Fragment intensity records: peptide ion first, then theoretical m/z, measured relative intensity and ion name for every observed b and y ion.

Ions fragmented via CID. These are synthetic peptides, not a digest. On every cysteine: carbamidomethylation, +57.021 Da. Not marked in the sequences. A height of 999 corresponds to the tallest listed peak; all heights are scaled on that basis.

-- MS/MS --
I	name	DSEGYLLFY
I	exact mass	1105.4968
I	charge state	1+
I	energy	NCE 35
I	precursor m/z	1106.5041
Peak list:
329.150, 7 y2
332.109, 2 b3
389.130, 2 b4
442.234, 3 y3
552.194, 17 b5
555.318, 28 y4
665.278, 133 b6
718.381, 5 y5
775.403, 32 y6
778.362, 538 b7
904.445, 20 y7
925.430, 999 b8
991.477, 4 y8

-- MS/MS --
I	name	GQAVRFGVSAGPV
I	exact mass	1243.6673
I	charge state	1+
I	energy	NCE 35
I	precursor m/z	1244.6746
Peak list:
356.193, 34 b4
512.294, 681 b5
529.298, 143 y6
586.320, 116 y7
659.362, 252 b6
716.384, 102 b7
733.388, 197 y8
815.452, 322 b8
889.489, 490 y9
902.484, 436 b9
973.521, 669 b10
988.557, 279 y10
1030.543, 786 b11
1059.595, 501 y11
1127.596, 999 b12
1187.653, 125 y12

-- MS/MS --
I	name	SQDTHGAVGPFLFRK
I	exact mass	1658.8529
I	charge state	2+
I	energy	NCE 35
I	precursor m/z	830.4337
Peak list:
303.214, 36 y2
331.125, 40 b3
349.149, 15 b7(2+)
427.194, 24 b9(2+)
432.173, 59 b4
450.282, 112 y3
475.720, 85 b10(2+)
482.292, 36 y8(2+)
546.322, 53 y10(2+)
549.254, 41 b11(2+)
563.366, 85 y4
569.231, 253 b5
605.796, 49 b12(2+)
614.851, 260 y11(2+)
626.253, 248 b6
665.375, 823 y12(2+)
679.330, 422 b13(2+)
697.290, 406 b7
710.435, 28 y5
722.888, 282 y13(2+)
757.381, 521 b14(2+)
796.358, 662 b8
807.488, 672 y6
853.380, 155 b9
864.509, 999 y7
950.433, 46 b10
963.577, 584 y8
1034.615, 277 y9
1091.636, 887 y10
1097.501, 90 b11
1210.585, 82 b12
1228.695, 155 y11
1329.743, 40 y12
1357.654, 76 b13
1444.770, 29 y13
1513.755, 35 b14

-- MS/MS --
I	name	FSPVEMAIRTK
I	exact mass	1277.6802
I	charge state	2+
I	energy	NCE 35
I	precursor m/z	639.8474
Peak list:
235.108, 14 b2
248.160, 25 y2
332.160, 18 b3
360.215, 5 y6(2+)
404.262, 68 y3
424.737, 14 y7(2+)
431.229, 17 b4
474.271, 15 y8(2+)
516.271, 14 b9(2+)
517.346, 78 y4
522.797, 999 y9(2+)
560.271, 31 b5
566.313, 105 y10(2+)
566.795, 105 b10(2+)
588.383, 95 y5
691.312, 21 b6
719.423, 144 y6
762.349, 34 b7
848.466, 155 y7
875.433, 17 b8
947.534, 34 y8
1031.534, 66 b9
1044.587, 81 y9
1131.619, 25 y10
1132.582, 37 b10

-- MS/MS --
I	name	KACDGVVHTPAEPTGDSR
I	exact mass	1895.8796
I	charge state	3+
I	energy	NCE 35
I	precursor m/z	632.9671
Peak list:
180.589, 5 b3(2+)
189.093, 4 y3(2+)
200.139, 12 b2
238.102, 11 b4(2+)
262.151, 739 y2
268.127, 16 y5(2+)
316.147, 45 b6(2+)
316.654, 45 y6(2+)
360.170, 22 b3
377.178, 19 y3
381.175, 29 y7(2+)
434.199, 265 y4
434.211, 265 b8(2+)
465.220, 360 y9(2+)
475.197, 252 b4
484.735, 729 b9(2+)
515.744, 201 y10(2+)
532.218, 67 b5
533.261, 91 b10(2+)
535.247, 87 y5
568.779, 138 b11(2+)
584.273, 186 y11(2+)
631.287, 2 b6
632.300, 9 y6
633.301, 1 b12(2+)
683.341, 32 y13(2+)
711.852, 76 y14(2+)
730.355, 216 b7
732.351, 76 b14(2+)
760.862, 113 b15(2+)
761.342, 149 y7
769.366, 67 y15(2+)
818.375, 999 b16(2+)
832.380, 108 y8
849.381, 156 y16(2+)
861.891, 58 b17(2+)
867.414, 160 b8
884.900, 307 y17(2+)
929.432, 627 y9
968.462, 283 b9
1030.480, 82 y10
1065.515, 4 b10
1136.552, 45 b11
1167.539, 17 y11
1265.594, 28 b12
1266.607, 8 y12
1463.695, 3 b14

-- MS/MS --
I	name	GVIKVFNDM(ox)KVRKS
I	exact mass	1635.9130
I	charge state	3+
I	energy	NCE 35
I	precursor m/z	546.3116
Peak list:
157.097, 7 b2
234.145, 23 y2
245.161, 11 y4(2+)
249.176, 17 b5(2+)
270.181, 52 b3
309.208, 44 y5(2+)
382.726, 798 y6(2+)
390.246, 94 y3
398.276, 41 b4
437.245, 36 b8(2+)
440.239, 95 y7(2+)
489.314, 275 y4
497.261, 254 y8(2+)
497.345, 254 b5
570.795, 388 y9(2+)
574.810, 12 b10(2+)
617.409, 110 y5
620.329, 738 y10(2+)
624.344, 60 b11(2+)
644.413, 97 b6
684.377, 999 y11(2+)
702.395, 92 b12(2+)
740.919, 372 y12(2+)
758.456, 61 b7
764.445, 69 y6
766.443, 38 b13(2+)
790.453, 13 y13(2+)
873.483, 454 b8
879.472, 23 y7
993.515, 16 y8
1020.518, 16 b9
1140.583, 9 y9
1148.613, 2 b10
1239.651, 5 y10
1247.682, 1 b11

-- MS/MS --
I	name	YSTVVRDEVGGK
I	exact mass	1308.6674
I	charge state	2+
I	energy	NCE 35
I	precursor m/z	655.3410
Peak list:
204.134, 85 y2
251.103, 71 b2
261.156, 307 y3
352.150, 26 b3
360.224, 548 y4
380.701, 8 y7(2+)
411.211, 4 b7(2+)
430.235, 10 y8(2+)
451.219, 16 b4
475.733, 6 b8(2+)
479.769, 86 y9(2+)
489.267, 406 y5
525.267, 15 b9(2+)
530.293, 396 y10(2+)
550.287, 26 b5
573.809, 503 y11(2+)
582.288, 6 b11(2+)
604.294, 190 y6
706.388, 163 b6
760.395, 276 y7
821.415, 771 b7
859.463, 496 y8
950.458, 999 b8
958.532, 174 y9
1049.526, 805 b9
1059.579, 193 y10
1106.548, 369 b10
1146.611, 89 y11
1163.569, 405 b11

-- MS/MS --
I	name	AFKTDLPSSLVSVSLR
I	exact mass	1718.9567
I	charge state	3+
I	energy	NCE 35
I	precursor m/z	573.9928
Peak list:
174.108, 1 b3(2+)
175.119, 15 y1
188.121, 1 y3(2+)
219.113, 7 b2
224.631, 1 b4(2+)
281.171, 10 y5(2+)
282.145, 1 b5(2+)
288.203, 100 y2
330.706, 71 y6(2+)
347.208, 22 b3
375.235, 241 y3
387.213, 23 b7(2+)
387.248, 23 y7(2+)
430.729, 34 b8(2+)
430.764, 34 y8(2+)
448.255, 7 b4
474.245, 308 b9(2+)
474.280, 308 y9(2+)
474.303, 308 y4
522.806, 138 y10(2+)
530.787, 399 b10(2+)
561.336, 999 y5
563.282, 54 b5
579.348, 1 y11(2+)
580.322, 19 b11(2+)
623.838, 264 b12(2+)
660.404, 488 y6
673.372, 95 b13(2+)
676.366, 202 b6
687.385, 6 y13(2+)
716.888, 114 b14(2+)
751.433, 22 y14(2+)
773.419, 65 b7
773.430, 65 b15(2+)
773.488, 65 y7
860.451, 35 b8
860.520, 35 y8
947.483, 46 b9
947.552, 46 y9
1044.605, 5 y10
1060.567, 60 b10
1157.689, 1 y11
1159.636, 6 b11
1246.668, 1 b12

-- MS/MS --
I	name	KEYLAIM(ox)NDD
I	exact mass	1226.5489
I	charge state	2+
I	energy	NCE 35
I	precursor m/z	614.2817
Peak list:
249.072, 21 y2
258.145, 31 b2
303.168, 1 b5(2+)
363.115, 62 y3
421.208, 112 b3
433.228, 9 b7(2+)
490.250, 78 b8(2+)
510.150, 746 y4
534.292, 318 b4
547.763, 185 b9(2+)
605.329, 513 b5
623.234, 170 y5
694.271, 247 y6
718.413, 999 b6
807.355, 143 y7
865.449, 163 b7
970.419, 38 y8
979.492, 55 b8
1094.519, 11 b9
1099.461, 6 y9

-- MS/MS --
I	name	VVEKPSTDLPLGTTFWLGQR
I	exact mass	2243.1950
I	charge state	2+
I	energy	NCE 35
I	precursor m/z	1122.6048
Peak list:
328.187, 21 b3
360.199, 33 y3
456.282, 45 b4
473.283, 46 y4
553.334, 26 b5
590.335, 3 b11(2+)
638.346, 14 y11(2+)
640.366, 39 b6
659.362, 107 y5
669.369, 3 b13(2+)
741.414, 29 b7
752.401, 9 y13(2+)
793.427, 19 b15(2+)
806.431, 79 y6
846.441, 29 y15(2+)
856.441, 332 b8
886.467, 25 b16(2+)
894.968, 62 y16(2+)
907.478, 93 y7
959.015, 558 y17(2+)
969.525, 294 b9
971.520, 41 b18(2+)
1008.526, 73 y8
1035.549, 17 b19(2+)
1065.548, 210 y9
1066.578, 137 b10
1073.071, 45 y19(2+)
1178.632, 50 y10
1179.662, 95 b11
1236.683, 26 b12
1275.684, 999 y11
1337.731, 27 b13
1388.769, 599 y12
1438.779, 24 b14
1503.795, 111 y13
1585.847, 25 b15
1604.843, 57 y14
1691.875, 45 y15
1771.927, 86 b16
1788.928, 831 y16
1885.011, 25 b17
1917.023, 11 y17
1942.032, 5 b18

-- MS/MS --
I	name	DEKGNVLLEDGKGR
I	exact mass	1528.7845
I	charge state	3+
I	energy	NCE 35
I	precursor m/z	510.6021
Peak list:
175.119, 7 y1
187.090, 1 b3(2+)
209.132, 127 y4(2+)
232.140, 80 y2
245.077, 53 b2
266.646, 87 y5(2+)
272.622, 5 b5(2+)
322.156, 127 b6(2+)
331.167, 70 y6(2+)
360.235, 28 y3
373.172, 9 b3
378.698, 57 b7(2+)
387.709, 192 y7(2+)
417.257, 220 y4
435.240, 20 b8(2+)
444.251, 134 y8(2+)
493.785, 73 y9(2+)
499.761, 39 b9(2+)
532.284, 298 y5
544.236, 36 b5
550.807, 49 y10(2+)
557.275, 8 b10(2+)
579.317, 538 y11(2+)
585.786, 2 b11(2+)
643.305, 999 b6
643.365, 999 y12(2+)
649.833, 5 b12(2+)
661.326, 450 y6
678.344, 6 b13(2+)
707.886, 26 y13(2+)
756.389, 257 b7
774.410, 325 y7
869.473, 79 b8
887.495, 35 y8
986.563, 2 y9
998.515, 17 b9
1100.606, 1 y10
1113.542, 20 b10
1170.564, 1 b11

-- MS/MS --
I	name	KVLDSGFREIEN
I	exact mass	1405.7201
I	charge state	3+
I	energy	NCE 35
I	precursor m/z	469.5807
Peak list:
133.061, 16 y1
171.131, 1 b3(2+)
228.171, 5 b2
262.103, 35 y2
272.160, 1 b5(2+)
300.671, 5 b6(2+)
330.669, 3 y5(2+)
341.255, 6 b3
374.205, 17 b7(2+)
375.187, 6 y3
404.203, 8 y6(2+)
452.256, 62 b8(2+)
456.282, 17 b4
476.230, 3 y8(2+)
504.230, 6 y4
516.777, 21 b9(2+)
533.744, 14 y9(2+)
543.314, 6 b5
573.319, 260 b10(2+)
590.286, 7 y10(2+)
600.335, 23 b6
637.841, 999 b11(2+)
660.331, 13 y5
747.404, 4 b7
807.400, 6 y6
864.421, 1 y7
903.505, 1 b8
951.453, 1 y8
1032.547, 1 b9
1145.631, 1 b10